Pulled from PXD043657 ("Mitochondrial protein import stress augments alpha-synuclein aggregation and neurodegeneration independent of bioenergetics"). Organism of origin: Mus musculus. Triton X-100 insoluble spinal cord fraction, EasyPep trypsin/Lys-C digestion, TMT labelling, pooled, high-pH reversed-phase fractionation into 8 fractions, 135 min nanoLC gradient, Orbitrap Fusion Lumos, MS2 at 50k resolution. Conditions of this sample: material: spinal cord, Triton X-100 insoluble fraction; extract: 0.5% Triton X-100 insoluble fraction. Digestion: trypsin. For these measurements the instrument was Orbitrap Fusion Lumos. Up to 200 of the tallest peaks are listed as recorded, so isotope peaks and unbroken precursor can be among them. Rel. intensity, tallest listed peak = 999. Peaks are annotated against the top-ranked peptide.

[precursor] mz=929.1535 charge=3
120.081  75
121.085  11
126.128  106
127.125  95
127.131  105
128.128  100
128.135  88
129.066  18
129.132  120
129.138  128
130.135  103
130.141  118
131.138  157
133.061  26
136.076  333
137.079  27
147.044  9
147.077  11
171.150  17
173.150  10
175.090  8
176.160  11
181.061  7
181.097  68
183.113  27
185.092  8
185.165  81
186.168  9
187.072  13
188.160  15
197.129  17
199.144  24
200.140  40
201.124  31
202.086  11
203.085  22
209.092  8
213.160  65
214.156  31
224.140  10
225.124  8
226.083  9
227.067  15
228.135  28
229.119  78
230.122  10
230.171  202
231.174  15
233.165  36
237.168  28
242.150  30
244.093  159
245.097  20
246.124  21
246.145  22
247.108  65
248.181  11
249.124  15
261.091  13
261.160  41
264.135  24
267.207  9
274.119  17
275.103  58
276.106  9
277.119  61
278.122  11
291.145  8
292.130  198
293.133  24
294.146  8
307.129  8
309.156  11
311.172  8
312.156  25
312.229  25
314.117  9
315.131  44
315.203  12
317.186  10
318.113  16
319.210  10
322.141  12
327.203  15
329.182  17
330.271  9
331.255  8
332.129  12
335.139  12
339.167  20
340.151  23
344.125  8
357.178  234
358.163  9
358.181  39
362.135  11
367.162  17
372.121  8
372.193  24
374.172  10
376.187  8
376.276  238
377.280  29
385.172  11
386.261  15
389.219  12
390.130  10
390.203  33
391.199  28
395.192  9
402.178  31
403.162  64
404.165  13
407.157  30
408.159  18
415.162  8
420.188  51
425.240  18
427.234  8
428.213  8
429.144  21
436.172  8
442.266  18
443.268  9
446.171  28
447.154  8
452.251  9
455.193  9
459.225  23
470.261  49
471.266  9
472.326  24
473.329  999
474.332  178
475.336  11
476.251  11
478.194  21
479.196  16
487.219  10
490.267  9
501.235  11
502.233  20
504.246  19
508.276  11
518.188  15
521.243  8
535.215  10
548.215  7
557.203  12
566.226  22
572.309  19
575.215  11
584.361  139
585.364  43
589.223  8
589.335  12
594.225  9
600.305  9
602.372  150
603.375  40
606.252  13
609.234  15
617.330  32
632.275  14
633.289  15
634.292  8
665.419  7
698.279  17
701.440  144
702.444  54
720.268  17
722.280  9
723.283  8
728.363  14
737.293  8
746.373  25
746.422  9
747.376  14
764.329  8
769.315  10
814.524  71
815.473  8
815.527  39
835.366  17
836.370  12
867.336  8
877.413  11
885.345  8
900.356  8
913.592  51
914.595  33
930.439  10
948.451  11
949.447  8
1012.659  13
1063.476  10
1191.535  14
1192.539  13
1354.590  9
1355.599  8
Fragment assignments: 473.329 y2, 136.076 Y immonium, 376.276 y1, 357.178 b3, 230.171 intact tag, 292.130 internal QY, 474.332 y2 isotope, 244.093 internal DQ, 131.138 tag reporter, 602.372 y3, 701.440 y4, 584.361 y3-H2O, 129.138 tag reporter, 129.132 tag reporter, 130.141 tag reporter, 126.128 tag reporter, 127.131 tag reporter, 130.135 tag reporter, 128.128 tag reporter, 127.125 tag reporter, 128.135 tag reporter, 185.165 internal VL-CO, 229.119 b2, 120.081 F immonium, 814.524 y5, 213.160 internal VL, 277.119 internal FE, 702.444 y4 isotope, 420.188 internal QYQ, 913.592 y6, 470.261 b4, 315.131 internal ADQ, 585.364 y3-H2O isotope, 261.160 internal LF, 603.375 y3 isotope, 200.140 internal QV-CO, 815.527 y5 isotope, 358.181 b3 isotope, 233.165 internal LF-CO, 914.595 y6 isotope, 390.203 internal LFE, 617.330 b5, 201.124 a2, 214.156 internal QL-CO, 242.150 internal QL, 407.157 internal DQY, 377.280 y1 isotope, 391.199 internal YQV, 446.171 internal MADQ, 228.135 internal QV, 237.168 y2^2+, 137.079 Y immonium isotope, 746.373 b6, 312.229 internal VVL, 293.133 internal QY isotope, 264.135 internal QY-CO, 199.144 internal VV, 372.193 internal LFE-H2O, 340.151 b3-NH3, 203.085 internal MA, 478.194 internal ADQY, 339.167 b3-H2O, 245.097 internal DQ isotope, 504.246 internal DQLF, 408.159 internal FEM, 442.266 a4, 329.182 a3, 171.150 internal VV-CO, 318.113 internal MAD, 479.196 internal FEMA, 231.174 intact tag isotope, 327.203 internal QVV, 249.124 internal FE-CO, 728.363 b6-H2O, 747.376 b6 isotope, 1191.535 b10, 261.091 internal EM, 187.072 internal AD, 1012.659 y7, 1192.539 b10 isotope, 589.335 a5, 389.219 internal QLF, 332.129 internal EMA, 877.413 b7, 948.451 b8, 475.336 y2 2nd isotope, 121.085 F immonium isotope, 278.122 internal FE isotope, 535.215 internal DQYQ, 230.122 b2 isotope, 1063.476 b9, 490.267 internal YQVV, 314.117 internal EMA-H2O, 443.268 a4 isotope, 471.266 b4 isotope, 600.305 b5-NH3, 1354.590 b11, 452.251 b4-H2O, 186.168 internal VL-CO isotope, 455.193 internal YQY, 521.243 internal LFEM, 949.447 b8 isotope, 1355.599 b11 isotope, 175.090 internal MA-CO, 447.154 internal EMAD
Ranking:
1. LDQLFEMADQYQYQVVLVEPK(tmt) 99%
Chemical formula: C125[13C]4H198N27[15N]O38S | Precursor mass error: +5.0 ppm | Explained intensity: 82% | Backbone bonds with an ion: 17 of 20 | From protein: 2',3'-cyclic-nucleotide 3'-phosphodiesterase (Cnp, P16330) | Residues: 130-150 | Protein's organism: Mus musculus | Measured neutral mass: 2784.439 Da | Order taken from the database: L1-D2, Q12-Q14